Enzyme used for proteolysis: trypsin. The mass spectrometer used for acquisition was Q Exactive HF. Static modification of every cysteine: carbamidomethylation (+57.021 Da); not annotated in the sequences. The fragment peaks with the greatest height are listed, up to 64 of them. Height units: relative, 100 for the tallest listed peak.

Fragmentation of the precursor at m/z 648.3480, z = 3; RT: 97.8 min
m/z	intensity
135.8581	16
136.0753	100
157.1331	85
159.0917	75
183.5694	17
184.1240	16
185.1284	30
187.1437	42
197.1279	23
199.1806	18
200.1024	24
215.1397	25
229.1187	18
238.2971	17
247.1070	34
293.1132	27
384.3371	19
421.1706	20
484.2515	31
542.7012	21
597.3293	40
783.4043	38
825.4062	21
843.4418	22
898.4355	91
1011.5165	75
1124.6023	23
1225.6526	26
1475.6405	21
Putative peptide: LAQYEITLLDWIEAHK [confident, 99%]
Modifications: none; Calculated mass: 1942.0200 Da; Error: +1.1 ppm; Share of listed intensity explained: 78%; Precursor neutral mass: 1942.022 Da
Matched peaks: 136.0753 Imm-Y | 157.1331 a2 | 159.0917 Imm-W | 185.1284 b2 | 187.1437 internal-IT-CO | 197.1279 internal-IT-H2O | 200.1024 internal-AQ | 215.1397 internal-IT | 229.1187 internal-LD | 293.1132 internal-YE | 421.1706 internal-QYE | 484.2515 y4 | 597.3293 y5 | 783.4043 y6 | 898.4355 y7 | 1011.5165 y8 | 1124.6023 y9 | 1225.6526 y10